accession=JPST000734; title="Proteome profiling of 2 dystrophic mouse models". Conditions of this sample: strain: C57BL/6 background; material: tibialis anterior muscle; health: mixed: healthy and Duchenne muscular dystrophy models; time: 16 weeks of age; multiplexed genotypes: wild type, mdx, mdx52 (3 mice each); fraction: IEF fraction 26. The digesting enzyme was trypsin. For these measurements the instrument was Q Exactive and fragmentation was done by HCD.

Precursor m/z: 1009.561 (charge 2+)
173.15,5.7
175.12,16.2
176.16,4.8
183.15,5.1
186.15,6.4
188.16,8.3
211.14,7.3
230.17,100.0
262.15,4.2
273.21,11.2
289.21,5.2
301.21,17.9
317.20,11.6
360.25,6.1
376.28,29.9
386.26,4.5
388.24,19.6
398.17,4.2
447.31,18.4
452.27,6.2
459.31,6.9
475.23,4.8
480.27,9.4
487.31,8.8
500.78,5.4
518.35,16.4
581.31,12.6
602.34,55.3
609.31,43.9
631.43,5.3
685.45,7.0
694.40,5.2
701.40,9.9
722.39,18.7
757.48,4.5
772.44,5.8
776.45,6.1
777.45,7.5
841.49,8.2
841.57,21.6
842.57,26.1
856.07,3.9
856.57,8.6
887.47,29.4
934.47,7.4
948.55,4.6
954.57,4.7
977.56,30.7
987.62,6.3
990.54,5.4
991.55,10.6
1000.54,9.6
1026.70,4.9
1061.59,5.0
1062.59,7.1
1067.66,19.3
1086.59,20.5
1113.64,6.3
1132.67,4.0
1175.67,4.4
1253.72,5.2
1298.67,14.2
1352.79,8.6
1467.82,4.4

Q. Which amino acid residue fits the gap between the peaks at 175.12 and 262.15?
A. Delta = 87.03; match: serine (S) (residue mass 87.03).

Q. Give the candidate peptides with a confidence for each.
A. (tmt)-ASVDVADLIGLNLVM(ox)SR
Certainty: 0.99

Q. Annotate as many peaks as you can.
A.
y1	175.12
cleaved tag	230.17
y2	262.15
a1	273.21
b1	301.21
a2	360.25
b2	388.24
a3	459.31
b3	487.31
y9-H2O 2+	500.78
b4	602.34
b5	701.40
b6	772.44
y8-CH4SO	841.49
b7	887.47
y9-CH4SO	954.57
prec-CH4SO 2+	977.56
b8	1000.54
y10-CH4SO	1067.66
b9	1113.64
y12-CH4SO	1253.72
y13-CH4SO	1352.79
y14-CH4SO	1467.82

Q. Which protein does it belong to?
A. BOS complex subunit TMEM147 (Tmem147, Q9CQG6), residues 74 to 90.

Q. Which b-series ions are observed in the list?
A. b1, b2, b3, b4, b5, b6, b7, b8 and b9.

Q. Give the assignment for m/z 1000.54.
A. mz=1000.54; ion=b8; description=the first 8 residues (ASVDVADL), charge 1+

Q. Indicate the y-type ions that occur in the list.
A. y1 and y2.